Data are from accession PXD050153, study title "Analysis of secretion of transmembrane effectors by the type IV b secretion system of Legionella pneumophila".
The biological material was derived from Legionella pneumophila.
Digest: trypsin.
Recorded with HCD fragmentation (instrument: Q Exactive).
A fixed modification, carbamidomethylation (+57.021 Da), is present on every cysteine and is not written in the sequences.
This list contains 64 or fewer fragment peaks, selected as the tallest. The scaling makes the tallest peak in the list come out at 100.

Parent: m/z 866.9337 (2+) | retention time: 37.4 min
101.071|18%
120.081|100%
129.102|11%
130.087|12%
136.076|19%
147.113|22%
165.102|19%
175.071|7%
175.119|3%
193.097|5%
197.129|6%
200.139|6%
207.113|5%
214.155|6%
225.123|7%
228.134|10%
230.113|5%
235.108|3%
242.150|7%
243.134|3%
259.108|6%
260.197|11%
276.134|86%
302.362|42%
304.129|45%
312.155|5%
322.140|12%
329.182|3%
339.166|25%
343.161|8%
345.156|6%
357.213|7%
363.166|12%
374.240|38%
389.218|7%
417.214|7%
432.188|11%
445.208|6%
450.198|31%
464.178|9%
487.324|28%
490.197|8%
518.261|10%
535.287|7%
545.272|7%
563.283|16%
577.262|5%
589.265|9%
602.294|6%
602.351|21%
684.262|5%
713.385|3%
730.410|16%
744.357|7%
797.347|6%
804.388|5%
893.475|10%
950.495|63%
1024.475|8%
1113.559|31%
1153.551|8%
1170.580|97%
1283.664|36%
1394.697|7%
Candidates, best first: {"SSFQLGYGYQDINIK": "99%"}
Elemental formula: C79H117N19O25
Error: +3.5 ppm
Share of listed intensity explained: 81%
Bonds covered: 13 of 14
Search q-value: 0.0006
Order not shown by the fragments: none
Interpreted peaks: 101.071 imm(Q); 120.081 imm(F); 129.102 y1-H2O; 130.087 y1-NH3; 136.076 imm(Y); 147.113 y1; 175.071 b2; 200.139 internal IN-CO; 207.113 internal SF-CO; 214.155 internal QL-CO; 228.134 internal IN; 235.108 internal SF; 242.150 internal QL; 260.197 y2; 276.134 internal FQ; 304.129 b3-H2O; 322.140 b3; 343.161 internal DIN; 345.156 internal SFQ-H2O; 357.213 y3-NH3; 363.166 internal SFQ; 374.240 y3; 389.218 internal FQL; 432.188 b4-H2O; 450.198 b4; 464.178 internal GYQD; 487.324 y4; 535.287 a5; 545.272 b5-H2O; 563.283 b5; 602.294 b6-H2O; 602.351 y5; 713.385 y6-NH3; 730.410 y6; 893.475 y7; 950.495 y8; 1113.559 y9; 1153.551 y10-NH3; 1170.580 y10; 1283.664 y11; 1394.697 y12-NH3